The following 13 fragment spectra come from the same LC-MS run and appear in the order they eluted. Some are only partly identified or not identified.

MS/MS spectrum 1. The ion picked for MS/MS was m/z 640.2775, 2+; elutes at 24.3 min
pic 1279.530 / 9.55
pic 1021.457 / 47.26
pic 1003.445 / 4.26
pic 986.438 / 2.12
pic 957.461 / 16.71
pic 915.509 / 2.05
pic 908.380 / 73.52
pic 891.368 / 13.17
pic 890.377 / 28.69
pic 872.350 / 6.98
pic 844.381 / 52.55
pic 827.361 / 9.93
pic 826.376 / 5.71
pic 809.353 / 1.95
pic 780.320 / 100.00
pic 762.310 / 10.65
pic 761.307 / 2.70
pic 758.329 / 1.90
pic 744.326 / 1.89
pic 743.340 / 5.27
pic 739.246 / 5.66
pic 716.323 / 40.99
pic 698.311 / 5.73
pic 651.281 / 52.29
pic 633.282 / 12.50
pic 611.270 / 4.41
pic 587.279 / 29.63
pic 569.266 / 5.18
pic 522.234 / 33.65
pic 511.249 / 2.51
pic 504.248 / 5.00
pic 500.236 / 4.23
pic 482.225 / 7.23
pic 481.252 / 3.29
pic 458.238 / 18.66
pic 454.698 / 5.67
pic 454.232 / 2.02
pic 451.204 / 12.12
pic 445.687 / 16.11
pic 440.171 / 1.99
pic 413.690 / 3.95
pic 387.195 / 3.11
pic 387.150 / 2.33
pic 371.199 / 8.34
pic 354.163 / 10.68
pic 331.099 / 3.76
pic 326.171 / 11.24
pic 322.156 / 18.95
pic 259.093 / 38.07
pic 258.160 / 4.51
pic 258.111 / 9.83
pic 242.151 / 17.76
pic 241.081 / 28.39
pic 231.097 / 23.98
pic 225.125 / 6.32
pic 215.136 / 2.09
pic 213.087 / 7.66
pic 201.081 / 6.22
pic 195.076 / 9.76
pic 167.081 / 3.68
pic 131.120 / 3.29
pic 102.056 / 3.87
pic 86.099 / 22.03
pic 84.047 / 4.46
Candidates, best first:
1. EEIQEEAERM[+15.9949]: 0.99
Precursor mass error: +0.5 ppm | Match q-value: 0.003 | Species: Homo sapiens | Measured neutral mass: 1278.540 Da
Assigned peaks: 322.156: y2, 451.204: y3, 522.234: y4, 651.281: y5, 780.320: y6, 908.380: y7, 454.698: y7²⁺, 1021.457: y8, 259.093: b2, 500.236: b4, 758.329: b6, 458.238: y4-CH4SO, 587.279: y5-CH4SO, 716.323: y6-CH4SO, 762.310: y6-H2O, 844.381: y7-CH4SO, 890.377: y7-H2O, 445.687: y7-H2O²⁺, 957.461: y8-CH4SO, 1003.445: y8-H2O, 241.081: b2-H2O, 354.163: b3-H2O, 482.225: b4-H2O, 611.270: b5-H2O, 102.056: a1, 231.097: a2, 242.151: internal-IQ, 258.111: internal-QE, 387.150: internal-QEE, 86.099: imm(L/I)

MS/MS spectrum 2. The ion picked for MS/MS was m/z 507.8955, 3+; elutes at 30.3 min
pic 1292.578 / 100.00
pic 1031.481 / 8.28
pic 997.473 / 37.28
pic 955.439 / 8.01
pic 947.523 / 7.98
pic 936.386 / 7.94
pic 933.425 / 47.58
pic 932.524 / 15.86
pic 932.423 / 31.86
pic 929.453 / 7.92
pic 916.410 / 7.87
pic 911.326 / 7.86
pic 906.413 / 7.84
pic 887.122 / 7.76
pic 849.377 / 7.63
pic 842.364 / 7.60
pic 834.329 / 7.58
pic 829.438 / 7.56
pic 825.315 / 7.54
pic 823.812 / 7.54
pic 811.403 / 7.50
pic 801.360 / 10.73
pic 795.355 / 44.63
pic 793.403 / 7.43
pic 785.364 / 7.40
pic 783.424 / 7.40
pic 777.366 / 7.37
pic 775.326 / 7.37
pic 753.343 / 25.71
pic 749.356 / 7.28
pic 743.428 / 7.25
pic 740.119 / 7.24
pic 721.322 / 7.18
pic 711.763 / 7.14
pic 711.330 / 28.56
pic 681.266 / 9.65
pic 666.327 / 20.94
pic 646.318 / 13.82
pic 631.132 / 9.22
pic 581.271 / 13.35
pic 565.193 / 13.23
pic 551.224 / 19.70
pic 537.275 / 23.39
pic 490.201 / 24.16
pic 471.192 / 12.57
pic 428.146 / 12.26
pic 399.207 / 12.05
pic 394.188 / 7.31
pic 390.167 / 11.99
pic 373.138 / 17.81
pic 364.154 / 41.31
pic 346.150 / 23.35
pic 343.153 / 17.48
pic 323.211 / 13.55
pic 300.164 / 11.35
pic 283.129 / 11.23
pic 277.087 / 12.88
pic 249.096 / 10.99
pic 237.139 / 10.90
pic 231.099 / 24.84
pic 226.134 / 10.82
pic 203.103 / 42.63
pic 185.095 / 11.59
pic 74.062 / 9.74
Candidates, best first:
1. TEMEVHEESRQF: 0.98
Precursor mass error: +5.3 ppm | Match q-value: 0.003 | Species: Homo sapiens | Measured neutral mass: 1520.665 Da
Assigned peaks: 537.275: y4, 666.327: y5, 795.355: y6, 932.423: y7, 1031.481: y8, 231.099: b2, 364.154: b6²⁺, 777.366: y6-H2O, 203.103: a2

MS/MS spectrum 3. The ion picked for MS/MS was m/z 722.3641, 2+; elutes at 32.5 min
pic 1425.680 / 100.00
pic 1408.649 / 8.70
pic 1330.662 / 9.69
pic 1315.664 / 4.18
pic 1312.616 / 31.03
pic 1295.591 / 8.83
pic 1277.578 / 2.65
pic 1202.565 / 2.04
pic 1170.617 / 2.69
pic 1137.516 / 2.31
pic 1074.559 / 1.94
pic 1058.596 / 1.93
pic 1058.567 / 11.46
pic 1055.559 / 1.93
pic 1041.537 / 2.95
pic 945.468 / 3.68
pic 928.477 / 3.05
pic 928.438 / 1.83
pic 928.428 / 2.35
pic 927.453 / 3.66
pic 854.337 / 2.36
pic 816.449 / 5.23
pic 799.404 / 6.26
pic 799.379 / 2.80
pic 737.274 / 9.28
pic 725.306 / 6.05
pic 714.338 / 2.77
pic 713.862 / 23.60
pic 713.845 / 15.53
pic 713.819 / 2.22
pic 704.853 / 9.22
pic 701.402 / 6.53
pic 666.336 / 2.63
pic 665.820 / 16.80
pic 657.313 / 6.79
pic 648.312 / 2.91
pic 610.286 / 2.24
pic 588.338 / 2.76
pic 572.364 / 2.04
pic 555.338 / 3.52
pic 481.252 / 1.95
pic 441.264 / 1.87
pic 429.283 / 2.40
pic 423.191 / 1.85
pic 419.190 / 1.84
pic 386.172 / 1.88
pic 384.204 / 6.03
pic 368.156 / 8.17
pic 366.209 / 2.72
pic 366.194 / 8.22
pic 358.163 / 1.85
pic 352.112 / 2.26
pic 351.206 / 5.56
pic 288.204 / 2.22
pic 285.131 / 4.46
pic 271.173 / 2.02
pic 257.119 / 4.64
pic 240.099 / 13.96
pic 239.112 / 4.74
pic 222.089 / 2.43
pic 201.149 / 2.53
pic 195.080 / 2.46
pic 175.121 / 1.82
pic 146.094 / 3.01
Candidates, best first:
1. QQELEDEQRRL: 0.99
Precursor mass error: +1.6 ppm | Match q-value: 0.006 | Species: Homo sapiens | Measured neutral mass: 1442.714 Da
Assigned peaks: 288.204: y2, 572.364: y4, 701.402: y5, 351.206: y5²⁺, 945.468: y7, 1058.567: y8, 1315.664: y10, 386.172: b3, 1312.616: b10, 271.173: y2-NH3, 555.338: y4-NH3, 799.404: y6-NH3, 927.453: y7-H2O, 928.438: y7-NH3, 1041.537: y8-NH3, 239.112: b2-H2O, 240.099: b2-NH3, 368.156: b3-H2O, 610.286: b5-H2O, 725.306: b6-H2O, 854.337: b7-H2O, 1295.591: b10-NH3, 648.312: b10-NH3²⁺, 713.845: precursor-NH3²⁺, 358.163: internal-LED

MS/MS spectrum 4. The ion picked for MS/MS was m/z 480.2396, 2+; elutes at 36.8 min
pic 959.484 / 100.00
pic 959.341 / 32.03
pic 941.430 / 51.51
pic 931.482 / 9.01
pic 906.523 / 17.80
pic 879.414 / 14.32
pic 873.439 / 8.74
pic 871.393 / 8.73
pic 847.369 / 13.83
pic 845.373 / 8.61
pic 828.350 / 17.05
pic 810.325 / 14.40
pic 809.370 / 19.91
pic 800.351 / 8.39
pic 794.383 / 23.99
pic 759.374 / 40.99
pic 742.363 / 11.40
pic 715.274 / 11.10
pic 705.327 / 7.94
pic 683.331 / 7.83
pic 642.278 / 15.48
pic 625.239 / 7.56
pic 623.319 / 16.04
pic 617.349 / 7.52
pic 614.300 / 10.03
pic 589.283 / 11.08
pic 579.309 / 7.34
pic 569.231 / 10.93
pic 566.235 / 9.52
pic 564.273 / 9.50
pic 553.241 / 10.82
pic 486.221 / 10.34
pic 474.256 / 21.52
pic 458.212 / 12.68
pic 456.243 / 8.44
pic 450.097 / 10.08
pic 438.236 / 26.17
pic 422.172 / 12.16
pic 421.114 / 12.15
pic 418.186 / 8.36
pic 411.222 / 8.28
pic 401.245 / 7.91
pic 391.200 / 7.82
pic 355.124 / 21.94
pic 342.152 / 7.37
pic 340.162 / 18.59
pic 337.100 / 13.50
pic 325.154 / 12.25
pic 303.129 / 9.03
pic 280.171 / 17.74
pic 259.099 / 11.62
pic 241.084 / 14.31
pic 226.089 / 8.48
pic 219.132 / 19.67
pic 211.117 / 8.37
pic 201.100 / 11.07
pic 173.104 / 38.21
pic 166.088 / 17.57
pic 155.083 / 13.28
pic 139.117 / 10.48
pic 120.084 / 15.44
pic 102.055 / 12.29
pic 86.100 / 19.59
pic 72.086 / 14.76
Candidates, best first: none found
Measured neutral mass: 958.465 Da

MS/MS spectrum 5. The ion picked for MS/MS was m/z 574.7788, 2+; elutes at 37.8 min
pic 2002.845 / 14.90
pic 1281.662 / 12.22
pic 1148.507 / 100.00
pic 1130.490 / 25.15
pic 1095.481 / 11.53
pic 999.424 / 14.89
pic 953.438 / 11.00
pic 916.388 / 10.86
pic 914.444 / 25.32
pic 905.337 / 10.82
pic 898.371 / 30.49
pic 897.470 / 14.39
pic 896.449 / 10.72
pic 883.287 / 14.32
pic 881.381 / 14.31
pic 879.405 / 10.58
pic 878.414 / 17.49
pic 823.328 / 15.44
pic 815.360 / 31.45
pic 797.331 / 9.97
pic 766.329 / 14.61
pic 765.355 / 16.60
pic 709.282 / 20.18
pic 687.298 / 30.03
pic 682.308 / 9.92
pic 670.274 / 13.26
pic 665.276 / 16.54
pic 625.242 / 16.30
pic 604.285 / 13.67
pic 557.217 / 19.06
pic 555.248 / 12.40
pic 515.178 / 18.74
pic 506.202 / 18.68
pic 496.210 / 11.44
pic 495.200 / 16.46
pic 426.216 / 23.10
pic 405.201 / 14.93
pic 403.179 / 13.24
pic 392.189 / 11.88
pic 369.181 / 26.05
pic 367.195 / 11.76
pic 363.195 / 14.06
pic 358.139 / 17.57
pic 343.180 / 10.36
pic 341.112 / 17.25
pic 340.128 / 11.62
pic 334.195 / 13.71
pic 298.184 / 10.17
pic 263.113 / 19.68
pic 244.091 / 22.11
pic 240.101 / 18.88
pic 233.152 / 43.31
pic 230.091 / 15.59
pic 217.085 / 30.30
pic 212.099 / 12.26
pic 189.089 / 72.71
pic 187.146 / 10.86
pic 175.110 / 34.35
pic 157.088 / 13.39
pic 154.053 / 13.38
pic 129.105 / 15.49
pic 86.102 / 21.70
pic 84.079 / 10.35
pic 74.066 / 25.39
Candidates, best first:
1. SEQDNLQTTL: 0.55
Measured neutral mass: 1147.543 Da
Assigned peaks: 233.152: y2, 334.195: y3, 217.085: b2, 687.298: b6, 815.360: b7, 916.388: b8, 914.444: y8-H2O, 670.274: b6-NH3, 797.331: b7-H2O, 999.424: b9-H2O, 189.089: a2, 358.139: internal-QDN

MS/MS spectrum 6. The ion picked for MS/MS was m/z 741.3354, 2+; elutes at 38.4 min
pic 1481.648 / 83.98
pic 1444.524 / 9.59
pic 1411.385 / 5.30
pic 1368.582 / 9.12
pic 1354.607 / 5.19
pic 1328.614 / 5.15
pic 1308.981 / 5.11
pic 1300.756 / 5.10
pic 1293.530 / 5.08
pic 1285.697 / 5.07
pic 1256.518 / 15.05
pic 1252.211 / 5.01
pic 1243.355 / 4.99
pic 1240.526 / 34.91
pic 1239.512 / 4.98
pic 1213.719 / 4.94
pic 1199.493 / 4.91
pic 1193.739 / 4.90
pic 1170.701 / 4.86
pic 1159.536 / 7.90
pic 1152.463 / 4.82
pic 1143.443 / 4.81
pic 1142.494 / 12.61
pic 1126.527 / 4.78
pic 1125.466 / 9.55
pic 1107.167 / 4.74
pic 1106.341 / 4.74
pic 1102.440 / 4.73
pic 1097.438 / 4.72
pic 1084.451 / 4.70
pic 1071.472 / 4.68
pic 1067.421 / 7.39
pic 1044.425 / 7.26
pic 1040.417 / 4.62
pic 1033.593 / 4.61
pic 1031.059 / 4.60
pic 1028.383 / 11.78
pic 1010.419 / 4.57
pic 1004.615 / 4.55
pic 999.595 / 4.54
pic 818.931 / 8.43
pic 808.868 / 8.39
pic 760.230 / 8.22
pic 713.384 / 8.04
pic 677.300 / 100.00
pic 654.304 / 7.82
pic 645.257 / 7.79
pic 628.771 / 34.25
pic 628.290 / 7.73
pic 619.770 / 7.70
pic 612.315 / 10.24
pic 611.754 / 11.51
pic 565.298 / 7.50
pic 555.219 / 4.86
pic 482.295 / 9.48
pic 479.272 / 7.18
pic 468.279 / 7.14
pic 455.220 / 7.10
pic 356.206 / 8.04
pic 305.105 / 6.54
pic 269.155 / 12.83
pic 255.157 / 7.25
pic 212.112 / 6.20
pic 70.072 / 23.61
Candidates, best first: unidentified
Measured neutral mass: 1480.656 Da

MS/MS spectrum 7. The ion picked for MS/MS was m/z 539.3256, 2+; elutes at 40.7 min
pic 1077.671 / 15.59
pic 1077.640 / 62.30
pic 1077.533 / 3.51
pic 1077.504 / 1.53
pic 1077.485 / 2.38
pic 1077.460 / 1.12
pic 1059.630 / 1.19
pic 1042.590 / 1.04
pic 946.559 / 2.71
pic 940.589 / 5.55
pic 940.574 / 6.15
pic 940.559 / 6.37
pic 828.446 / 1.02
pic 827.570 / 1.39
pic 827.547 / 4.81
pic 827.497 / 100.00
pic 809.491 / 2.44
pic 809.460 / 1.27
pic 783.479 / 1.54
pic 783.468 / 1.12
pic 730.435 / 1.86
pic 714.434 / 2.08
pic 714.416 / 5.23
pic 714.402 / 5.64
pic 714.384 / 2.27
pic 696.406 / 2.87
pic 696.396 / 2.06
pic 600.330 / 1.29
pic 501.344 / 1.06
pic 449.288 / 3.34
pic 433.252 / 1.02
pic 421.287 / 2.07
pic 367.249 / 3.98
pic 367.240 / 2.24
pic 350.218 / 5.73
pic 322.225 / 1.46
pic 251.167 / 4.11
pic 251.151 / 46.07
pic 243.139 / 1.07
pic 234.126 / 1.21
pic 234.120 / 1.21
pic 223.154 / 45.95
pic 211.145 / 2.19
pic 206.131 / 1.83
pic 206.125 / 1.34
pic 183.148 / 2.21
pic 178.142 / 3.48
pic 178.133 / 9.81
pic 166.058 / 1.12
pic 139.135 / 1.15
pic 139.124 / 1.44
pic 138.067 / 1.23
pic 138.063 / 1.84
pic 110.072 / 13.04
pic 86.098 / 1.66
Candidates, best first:
1. HLPLRVTEL: 0.85
Precursor mass error: +2.2 ppm | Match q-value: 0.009 | Species: Homo sapiens | Measured neutral mass: 1076.637 Da
Assigned peaks: 730.435: y6, 827.497: y7, 940.589: y8, 251.151: b2, 946.559: b8, 600.330: y5-NH3, 809.491: y7-H2O, 350.218: b6-NH3²⁺, 223.154: a2, 1077.640: precursor, 183.148: internal-LP-CO, 211.145: internal-LP, 367.249: internal-PLR, 696.406: internal-PLRVTE, 86.098: imm(L/I), 110.072: imm(H)

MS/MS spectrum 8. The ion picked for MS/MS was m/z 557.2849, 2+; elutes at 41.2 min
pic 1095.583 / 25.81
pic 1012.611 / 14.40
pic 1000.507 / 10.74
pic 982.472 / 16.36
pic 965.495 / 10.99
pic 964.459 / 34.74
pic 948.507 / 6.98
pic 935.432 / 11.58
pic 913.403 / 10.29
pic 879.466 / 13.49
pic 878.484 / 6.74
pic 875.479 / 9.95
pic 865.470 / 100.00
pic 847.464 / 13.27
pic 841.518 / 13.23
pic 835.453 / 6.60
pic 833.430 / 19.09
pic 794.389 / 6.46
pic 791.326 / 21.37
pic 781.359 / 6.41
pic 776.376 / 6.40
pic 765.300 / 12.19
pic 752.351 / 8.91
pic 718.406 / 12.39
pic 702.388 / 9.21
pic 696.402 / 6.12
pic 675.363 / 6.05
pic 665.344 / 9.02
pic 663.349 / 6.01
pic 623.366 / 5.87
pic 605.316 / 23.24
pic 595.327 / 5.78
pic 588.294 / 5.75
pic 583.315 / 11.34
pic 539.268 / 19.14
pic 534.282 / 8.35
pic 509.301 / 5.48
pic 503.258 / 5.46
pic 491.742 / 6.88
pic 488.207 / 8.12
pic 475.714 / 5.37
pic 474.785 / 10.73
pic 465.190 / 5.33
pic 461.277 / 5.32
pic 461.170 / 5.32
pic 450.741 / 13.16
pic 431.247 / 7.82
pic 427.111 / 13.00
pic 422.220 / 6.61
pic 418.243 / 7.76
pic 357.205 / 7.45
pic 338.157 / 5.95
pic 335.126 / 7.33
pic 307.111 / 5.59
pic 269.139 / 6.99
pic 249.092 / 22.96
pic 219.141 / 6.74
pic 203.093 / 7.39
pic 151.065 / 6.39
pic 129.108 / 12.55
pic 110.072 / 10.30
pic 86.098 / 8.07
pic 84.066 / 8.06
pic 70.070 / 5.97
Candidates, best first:
1. TM[+15.9949]FLRETSL: 0.95
Precursor mass error: +1.5 ppm | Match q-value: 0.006 | Species: Homo sapiens | Measured neutral mass: 1112.555 Da
Assigned peaks: 605.316: y5, 718.406: y6, 865.470: y7, 249.092: b2, 665.344: b5, 794.389: b6, 982.472: b8, 491.742: b8²⁺, 588.294: y5-NH3, 847.464: y7-H2O, 776.376: b6-H2O, 964.459: b8-H2O, 86.098: imm(L/I)

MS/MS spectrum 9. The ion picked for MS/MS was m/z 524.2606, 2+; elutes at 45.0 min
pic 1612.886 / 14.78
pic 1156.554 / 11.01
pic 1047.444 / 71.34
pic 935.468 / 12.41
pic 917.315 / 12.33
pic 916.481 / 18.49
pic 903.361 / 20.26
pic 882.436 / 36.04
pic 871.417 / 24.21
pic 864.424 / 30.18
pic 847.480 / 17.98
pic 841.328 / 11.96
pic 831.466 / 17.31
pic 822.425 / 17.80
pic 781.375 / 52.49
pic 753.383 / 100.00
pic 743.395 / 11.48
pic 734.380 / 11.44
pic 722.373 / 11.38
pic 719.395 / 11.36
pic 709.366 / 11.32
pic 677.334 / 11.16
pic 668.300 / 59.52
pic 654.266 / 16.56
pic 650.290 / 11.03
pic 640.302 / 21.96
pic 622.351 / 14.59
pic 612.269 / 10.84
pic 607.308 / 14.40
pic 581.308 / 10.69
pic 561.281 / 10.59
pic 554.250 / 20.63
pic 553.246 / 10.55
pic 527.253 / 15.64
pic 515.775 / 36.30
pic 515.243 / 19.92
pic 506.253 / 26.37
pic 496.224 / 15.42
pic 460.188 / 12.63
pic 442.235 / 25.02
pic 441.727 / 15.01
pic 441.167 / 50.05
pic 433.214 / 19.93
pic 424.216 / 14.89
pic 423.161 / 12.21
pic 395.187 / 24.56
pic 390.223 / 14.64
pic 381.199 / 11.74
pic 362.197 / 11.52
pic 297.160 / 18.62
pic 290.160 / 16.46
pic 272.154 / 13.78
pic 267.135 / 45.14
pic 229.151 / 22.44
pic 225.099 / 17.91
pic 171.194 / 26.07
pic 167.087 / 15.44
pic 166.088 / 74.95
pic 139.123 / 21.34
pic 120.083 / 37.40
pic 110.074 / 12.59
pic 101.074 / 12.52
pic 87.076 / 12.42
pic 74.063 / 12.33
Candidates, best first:
1. SESHLGGITF: 0.95
Precursor mass error: +3.2 ppm | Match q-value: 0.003 | Species: Homo sapiens | Measured neutral mass: 1046.507 Da
Assigned peaks: 166.088: y1, 267.135: y2, 441.167: b4, 554.250: b5, 668.300: b7, 781.375: b8, 882.436: b9, 441.727: b9²⁺, 423.161: b4-H2O, 650.290: b7-H2O, 864.424: b9-H2O, 640.302: a7, 110.074: imm(H), 120.083: imm(F)

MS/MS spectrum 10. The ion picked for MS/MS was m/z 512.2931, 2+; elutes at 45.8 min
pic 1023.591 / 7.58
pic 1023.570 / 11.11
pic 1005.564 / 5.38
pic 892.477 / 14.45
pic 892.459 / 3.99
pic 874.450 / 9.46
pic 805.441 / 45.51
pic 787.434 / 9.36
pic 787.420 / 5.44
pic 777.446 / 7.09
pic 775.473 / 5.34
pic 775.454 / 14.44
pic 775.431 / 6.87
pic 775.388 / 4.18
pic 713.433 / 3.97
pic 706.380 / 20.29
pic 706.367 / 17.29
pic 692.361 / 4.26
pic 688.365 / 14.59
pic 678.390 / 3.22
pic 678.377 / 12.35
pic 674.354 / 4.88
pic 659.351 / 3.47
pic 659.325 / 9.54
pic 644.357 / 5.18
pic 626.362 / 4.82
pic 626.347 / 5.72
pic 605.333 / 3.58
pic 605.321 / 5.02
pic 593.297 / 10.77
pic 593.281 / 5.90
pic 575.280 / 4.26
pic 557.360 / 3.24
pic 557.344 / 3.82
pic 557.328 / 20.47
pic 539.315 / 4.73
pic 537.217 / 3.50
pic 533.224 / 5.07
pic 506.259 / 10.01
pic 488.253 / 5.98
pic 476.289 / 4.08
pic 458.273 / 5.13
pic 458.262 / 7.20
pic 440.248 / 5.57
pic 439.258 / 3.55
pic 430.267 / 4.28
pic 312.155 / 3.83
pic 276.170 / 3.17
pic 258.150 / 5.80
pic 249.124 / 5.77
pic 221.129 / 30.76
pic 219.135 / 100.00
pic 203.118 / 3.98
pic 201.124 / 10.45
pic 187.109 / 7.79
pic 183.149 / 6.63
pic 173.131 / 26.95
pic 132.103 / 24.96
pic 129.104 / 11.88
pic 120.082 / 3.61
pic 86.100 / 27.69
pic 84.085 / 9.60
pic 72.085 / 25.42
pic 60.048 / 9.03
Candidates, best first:
1. TFKESIVSL: 0.98
Precursor mass error: +6.7 ppm | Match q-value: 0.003 | Species: Homo sapiens | Measured neutral mass: 1022.572 Da
Assigned peaks: 132.103: y1, 219.135: y2, 775.454: y7, 249.124: b2, 506.259: b4, 593.297: b5, 706.380: b6, 805.441: b7, 892.477: b8, 201.124: y2-H2O, 488.253: b4-H2O, 575.280: b5-H2O, 688.365: b6-H2O, 787.434: b7-H2O, 874.450: b8-H2O, 221.129: a2, 1023.570: precursor, 187.109: internal-VS, 276.170: internal-FK, 458.262: internal-KESI, 120.082: imm(F)

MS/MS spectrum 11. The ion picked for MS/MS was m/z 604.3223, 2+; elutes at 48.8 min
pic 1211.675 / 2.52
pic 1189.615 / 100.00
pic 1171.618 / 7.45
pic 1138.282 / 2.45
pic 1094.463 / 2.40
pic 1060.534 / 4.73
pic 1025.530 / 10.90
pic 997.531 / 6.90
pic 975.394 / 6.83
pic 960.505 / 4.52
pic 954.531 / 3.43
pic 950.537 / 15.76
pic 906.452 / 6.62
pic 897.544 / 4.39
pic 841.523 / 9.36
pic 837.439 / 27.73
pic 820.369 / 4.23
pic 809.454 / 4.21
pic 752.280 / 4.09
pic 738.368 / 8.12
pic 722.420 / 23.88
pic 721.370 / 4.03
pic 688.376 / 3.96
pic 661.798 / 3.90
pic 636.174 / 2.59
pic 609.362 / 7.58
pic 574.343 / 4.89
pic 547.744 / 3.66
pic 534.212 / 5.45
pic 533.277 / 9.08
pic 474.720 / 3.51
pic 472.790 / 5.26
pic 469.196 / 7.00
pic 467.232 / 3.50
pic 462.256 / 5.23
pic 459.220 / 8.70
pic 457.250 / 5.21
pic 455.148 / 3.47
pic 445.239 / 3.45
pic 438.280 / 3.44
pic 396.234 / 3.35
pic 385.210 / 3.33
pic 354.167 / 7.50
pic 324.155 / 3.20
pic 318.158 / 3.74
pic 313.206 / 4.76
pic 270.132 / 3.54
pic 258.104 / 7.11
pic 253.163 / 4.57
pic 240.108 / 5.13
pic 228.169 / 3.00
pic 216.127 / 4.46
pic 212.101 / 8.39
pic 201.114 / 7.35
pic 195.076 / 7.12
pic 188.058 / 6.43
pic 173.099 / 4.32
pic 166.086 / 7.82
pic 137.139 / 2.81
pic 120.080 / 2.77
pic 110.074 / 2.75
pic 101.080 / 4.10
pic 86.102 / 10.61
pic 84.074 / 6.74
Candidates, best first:
1. QEIDLRVSTF: 0.90
Precursor mass error: +4.6 ppm | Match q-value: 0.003 | Species: Homo sapiens | Measured neutral mass: 1206.630 Da
Assigned peaks: 166.086: y1, 354.167: y3, 722.420: y6, 837.439: y7, 950.537: y8, 258.104: b2, 469.196: b4-NH3, 738.368: b6-NH3, 462.256: b8-H2O²⁺, 1025.530: b9-NH3, 120.080: imm(F)

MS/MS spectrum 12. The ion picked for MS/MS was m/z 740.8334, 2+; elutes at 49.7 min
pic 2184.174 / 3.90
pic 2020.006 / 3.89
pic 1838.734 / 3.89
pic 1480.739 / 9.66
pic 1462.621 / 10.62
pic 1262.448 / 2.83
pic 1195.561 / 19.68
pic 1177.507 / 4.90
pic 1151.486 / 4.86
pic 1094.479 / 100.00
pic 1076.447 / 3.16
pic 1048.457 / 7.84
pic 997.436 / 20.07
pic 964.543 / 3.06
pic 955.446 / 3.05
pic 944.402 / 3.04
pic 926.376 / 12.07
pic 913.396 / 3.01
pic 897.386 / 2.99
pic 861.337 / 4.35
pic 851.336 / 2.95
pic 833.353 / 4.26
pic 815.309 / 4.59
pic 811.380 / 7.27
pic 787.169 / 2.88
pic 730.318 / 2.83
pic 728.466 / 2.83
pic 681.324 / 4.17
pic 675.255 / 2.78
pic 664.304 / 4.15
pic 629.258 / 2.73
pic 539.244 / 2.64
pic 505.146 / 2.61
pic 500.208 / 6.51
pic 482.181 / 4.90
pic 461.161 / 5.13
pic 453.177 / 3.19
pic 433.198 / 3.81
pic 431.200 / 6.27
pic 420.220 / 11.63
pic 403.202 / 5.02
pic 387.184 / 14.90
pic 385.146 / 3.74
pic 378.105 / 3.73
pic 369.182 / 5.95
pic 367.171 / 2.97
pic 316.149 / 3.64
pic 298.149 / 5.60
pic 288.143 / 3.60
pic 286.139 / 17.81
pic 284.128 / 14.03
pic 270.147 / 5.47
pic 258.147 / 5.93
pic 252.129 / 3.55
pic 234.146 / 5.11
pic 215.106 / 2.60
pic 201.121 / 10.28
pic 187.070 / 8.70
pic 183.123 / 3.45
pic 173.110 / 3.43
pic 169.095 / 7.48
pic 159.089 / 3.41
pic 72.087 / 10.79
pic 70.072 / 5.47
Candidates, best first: no reliable match
Measured neutral mass: 1479.652 Da

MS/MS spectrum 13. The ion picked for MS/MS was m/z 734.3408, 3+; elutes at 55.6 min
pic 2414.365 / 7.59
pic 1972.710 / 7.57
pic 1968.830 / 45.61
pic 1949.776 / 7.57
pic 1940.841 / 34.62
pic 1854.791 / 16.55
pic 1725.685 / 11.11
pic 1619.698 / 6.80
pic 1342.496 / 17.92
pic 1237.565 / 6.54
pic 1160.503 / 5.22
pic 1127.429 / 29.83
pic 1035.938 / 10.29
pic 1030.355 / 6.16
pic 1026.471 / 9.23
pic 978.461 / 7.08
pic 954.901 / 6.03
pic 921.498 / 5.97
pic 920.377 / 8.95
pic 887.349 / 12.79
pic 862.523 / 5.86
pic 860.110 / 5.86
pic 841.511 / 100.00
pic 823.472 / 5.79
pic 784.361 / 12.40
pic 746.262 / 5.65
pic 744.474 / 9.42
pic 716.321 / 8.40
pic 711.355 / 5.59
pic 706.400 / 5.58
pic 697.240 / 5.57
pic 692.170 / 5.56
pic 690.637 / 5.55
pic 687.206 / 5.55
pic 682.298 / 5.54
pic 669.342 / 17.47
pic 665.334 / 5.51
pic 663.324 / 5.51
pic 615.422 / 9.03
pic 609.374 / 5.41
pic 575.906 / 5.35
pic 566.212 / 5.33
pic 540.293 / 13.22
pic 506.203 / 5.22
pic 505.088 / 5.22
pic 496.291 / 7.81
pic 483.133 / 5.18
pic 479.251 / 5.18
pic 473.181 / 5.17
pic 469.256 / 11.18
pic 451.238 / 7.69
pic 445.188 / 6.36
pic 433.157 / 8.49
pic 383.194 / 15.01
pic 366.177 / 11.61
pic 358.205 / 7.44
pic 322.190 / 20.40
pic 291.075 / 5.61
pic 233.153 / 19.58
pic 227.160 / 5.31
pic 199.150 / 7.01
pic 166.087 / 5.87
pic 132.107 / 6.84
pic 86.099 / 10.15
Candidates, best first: not identified
Measured neutral mass: 2200.001 Da

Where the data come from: This one is from Homo sapiens. The study asks whether the peptide-editing chaperone tapasin focuses the MHC class I peptide repertoire toward high-affinity ligands. MHC class I peptides were eluted from 721.220 cells engineered to express tapasin and one of three closely related allomorphs: HLA-B*44:02 (tapasin dependent), HLA-B*44:05 (tapasin independent) or HLA-B*44:05 W147A (tapasin dependent). The peptides of each line were fractionated into pools and analysed by mass spectrometry. Sample preparation did not include digestion with a protease. These spectra were measured on TripleTOF 5600.